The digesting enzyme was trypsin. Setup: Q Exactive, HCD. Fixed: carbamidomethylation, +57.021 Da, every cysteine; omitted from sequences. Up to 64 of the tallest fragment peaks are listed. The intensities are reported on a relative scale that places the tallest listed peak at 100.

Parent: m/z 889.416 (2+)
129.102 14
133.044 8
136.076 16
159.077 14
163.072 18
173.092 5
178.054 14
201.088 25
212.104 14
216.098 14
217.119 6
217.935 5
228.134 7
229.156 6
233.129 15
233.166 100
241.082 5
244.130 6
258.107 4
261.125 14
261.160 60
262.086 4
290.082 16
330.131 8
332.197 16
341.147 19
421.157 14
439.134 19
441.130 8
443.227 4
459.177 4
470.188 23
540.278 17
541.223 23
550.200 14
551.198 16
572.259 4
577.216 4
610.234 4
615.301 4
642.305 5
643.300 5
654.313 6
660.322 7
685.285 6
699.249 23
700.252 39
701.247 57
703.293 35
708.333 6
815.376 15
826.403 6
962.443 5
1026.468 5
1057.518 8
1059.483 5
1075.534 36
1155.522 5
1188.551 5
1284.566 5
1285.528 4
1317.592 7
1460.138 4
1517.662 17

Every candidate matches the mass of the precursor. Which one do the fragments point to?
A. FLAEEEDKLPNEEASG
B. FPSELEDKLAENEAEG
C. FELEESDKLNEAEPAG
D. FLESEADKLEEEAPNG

Result: A, FLAEEEDKLPNEEASG.

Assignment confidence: 99%
Labelled peaks:
y2	163.072
y3-H2O	216.098
a2	233.166
b2	261.160
internal-AEE	330.131
b3	332.197
internal-PNE	341.147
b4-H2O	443.227
internal-PNEE	470.188
internal-PNEEA	541.223
y7-H2O	685.285
y7	703.293
b12(2+)	708.333
b8	962.443
b9-H2O	1057.518
y10	1059.483
b9	1075.534
y11	1188.551
y12	1317.592
y14	1517.662